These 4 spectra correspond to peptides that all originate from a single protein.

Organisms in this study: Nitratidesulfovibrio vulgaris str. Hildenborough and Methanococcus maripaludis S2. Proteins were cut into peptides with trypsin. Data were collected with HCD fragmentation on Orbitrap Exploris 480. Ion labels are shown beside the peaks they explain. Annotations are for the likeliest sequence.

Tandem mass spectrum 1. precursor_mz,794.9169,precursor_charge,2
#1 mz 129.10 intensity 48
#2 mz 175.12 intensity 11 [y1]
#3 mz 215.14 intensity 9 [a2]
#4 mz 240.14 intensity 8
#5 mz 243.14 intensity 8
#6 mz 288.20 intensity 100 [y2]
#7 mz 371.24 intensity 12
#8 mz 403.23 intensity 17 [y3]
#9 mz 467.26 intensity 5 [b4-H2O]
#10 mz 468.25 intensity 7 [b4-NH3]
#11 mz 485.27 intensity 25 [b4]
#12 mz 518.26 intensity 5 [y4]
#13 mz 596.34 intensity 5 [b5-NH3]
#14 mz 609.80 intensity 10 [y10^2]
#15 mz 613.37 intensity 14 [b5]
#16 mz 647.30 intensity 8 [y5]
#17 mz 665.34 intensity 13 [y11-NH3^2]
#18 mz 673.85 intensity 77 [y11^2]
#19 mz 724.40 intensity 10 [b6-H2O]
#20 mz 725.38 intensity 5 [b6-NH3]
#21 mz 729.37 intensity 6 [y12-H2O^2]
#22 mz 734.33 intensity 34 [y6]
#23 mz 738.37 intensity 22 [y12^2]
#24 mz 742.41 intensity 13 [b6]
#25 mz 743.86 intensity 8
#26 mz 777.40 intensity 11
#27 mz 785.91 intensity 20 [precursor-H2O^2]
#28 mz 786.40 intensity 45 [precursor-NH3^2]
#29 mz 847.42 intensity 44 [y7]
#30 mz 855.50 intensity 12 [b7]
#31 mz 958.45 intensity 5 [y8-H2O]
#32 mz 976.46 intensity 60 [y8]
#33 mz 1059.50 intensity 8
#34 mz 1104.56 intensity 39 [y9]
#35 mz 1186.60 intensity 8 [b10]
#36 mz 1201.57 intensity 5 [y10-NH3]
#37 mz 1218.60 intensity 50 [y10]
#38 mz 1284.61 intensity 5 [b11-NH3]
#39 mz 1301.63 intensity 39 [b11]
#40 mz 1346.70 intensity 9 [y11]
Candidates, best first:
- LEKNKELSEDDLR, 99%

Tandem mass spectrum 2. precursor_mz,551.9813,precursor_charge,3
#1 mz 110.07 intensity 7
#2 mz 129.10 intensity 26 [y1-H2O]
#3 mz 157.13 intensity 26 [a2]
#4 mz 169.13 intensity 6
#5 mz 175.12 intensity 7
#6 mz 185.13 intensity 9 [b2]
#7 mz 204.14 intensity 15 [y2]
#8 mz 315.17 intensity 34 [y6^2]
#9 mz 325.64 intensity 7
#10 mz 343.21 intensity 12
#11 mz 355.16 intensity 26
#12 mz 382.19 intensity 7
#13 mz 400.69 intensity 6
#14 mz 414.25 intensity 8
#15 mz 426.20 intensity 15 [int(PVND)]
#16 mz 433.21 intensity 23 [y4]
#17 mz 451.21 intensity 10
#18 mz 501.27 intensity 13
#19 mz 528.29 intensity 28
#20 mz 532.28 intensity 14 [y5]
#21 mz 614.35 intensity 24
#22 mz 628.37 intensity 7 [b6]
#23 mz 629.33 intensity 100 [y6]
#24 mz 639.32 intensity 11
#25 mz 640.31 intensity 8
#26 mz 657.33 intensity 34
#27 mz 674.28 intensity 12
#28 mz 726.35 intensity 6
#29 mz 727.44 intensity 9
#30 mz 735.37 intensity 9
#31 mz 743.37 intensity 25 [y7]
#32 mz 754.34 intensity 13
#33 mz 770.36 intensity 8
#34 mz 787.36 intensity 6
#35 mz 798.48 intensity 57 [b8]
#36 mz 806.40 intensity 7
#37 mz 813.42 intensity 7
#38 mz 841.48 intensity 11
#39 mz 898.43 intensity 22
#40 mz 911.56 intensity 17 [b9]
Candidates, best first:
- AILKSDLGLNPVNDGK, 99%
Probable co-eluting peptide: MLHLSGMAGVENAPAR (3+, m/z 551.95): 175.12 [y1], 343.21 [y3], 382.19 [b3], 414.25 [y4], 528.29 [y5], 657.33 [y6], 813.42 [y8], 898.43 [b9]

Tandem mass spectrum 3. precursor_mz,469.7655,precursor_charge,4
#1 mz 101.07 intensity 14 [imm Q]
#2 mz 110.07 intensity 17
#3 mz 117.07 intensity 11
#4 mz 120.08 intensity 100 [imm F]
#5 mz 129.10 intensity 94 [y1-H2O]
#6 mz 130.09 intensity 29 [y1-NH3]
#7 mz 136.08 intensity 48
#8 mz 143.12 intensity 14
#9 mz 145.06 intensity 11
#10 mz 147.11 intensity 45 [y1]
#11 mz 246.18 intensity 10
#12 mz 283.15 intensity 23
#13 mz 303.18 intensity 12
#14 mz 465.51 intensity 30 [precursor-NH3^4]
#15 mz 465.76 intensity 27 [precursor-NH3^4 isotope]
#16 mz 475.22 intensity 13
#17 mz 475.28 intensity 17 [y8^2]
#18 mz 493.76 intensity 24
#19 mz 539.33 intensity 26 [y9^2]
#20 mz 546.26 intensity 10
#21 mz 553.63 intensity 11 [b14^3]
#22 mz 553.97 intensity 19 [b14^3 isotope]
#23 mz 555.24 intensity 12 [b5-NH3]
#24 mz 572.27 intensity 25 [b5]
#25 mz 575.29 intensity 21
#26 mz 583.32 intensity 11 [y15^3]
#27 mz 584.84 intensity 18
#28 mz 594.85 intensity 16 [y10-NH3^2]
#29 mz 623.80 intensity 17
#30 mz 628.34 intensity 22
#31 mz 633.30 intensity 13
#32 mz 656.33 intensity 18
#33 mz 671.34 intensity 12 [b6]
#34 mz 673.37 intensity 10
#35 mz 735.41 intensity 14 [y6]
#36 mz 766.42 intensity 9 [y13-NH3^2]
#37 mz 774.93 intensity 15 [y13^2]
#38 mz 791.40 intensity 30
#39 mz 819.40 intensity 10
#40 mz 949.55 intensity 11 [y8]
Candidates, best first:
- KAQEDVQKLTDRFVAK, 99%

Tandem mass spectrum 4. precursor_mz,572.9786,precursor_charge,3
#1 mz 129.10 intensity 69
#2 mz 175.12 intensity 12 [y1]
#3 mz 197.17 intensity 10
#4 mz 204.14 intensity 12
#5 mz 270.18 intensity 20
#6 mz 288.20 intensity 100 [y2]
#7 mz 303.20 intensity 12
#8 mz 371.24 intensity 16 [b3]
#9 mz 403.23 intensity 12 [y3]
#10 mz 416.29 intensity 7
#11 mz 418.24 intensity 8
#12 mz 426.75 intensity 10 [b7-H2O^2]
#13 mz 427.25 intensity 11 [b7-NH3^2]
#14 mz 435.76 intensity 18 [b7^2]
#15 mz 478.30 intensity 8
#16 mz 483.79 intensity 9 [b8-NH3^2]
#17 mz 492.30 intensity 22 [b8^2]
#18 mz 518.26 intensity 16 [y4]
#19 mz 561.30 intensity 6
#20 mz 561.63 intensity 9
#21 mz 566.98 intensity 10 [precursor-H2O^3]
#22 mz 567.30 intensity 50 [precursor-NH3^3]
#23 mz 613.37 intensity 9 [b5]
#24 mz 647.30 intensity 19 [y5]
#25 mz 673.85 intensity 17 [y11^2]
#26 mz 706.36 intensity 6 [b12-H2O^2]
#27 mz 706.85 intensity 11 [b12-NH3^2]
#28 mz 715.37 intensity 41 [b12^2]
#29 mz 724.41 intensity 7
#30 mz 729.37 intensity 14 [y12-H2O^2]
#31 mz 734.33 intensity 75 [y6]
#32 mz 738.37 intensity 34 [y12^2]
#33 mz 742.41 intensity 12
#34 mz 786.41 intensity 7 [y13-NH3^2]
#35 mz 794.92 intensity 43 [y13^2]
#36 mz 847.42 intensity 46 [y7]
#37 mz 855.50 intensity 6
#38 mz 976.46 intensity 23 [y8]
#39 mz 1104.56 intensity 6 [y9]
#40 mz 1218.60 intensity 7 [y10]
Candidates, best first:
- KLEKNKELSEDDLR, 99%

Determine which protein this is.
Ribosome-recycling factor (frr, Q72DQ9, Nitratidesulfovibrio vulgaris).

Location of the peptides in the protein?
AILKSDLGLNPVNDGK (82-97), KLEKNKELSEDDLR (142-155), LEKNKELSEDDLR (143-155), KAQEDVQKLTDRFVAK (156-171).

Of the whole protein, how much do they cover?
46 of 186 amino acid residues (25%).